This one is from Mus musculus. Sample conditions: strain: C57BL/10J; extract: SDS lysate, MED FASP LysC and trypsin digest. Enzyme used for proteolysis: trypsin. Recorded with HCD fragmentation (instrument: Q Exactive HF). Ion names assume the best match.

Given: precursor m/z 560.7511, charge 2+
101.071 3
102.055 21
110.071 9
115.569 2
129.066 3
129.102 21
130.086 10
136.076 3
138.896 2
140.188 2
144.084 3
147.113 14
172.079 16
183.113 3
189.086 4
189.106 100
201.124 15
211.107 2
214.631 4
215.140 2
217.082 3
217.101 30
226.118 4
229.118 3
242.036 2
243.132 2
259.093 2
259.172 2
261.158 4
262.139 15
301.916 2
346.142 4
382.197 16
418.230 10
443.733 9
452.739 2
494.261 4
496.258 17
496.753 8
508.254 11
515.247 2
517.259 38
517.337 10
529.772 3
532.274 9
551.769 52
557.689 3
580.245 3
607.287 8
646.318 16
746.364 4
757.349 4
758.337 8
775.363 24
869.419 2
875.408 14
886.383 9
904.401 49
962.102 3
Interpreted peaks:
* 102.055 = imm E
* 129.102 = y1-18
* 130.086 = y1-17
* 147.113 = y1
* 189.106 = a2
* 215.140 = internal LE-28
* 217.101 = b2
* 243.132 = internal LE
* 259.093 = internal EE
* 262.139 = y2
* 346.142 = b3
* 418.230 = y4
* 515.247 = y5-17
* 532.274 = y5
* 646.318 = y6
* 757.349 = y7-18
* 758.337 = y7-17
* 775.363 = y7
* 886.383 = y8-18
* 904.401 = y8
Match: CLEENNGVDK [likely]; CIEENNGVDK [unlikely]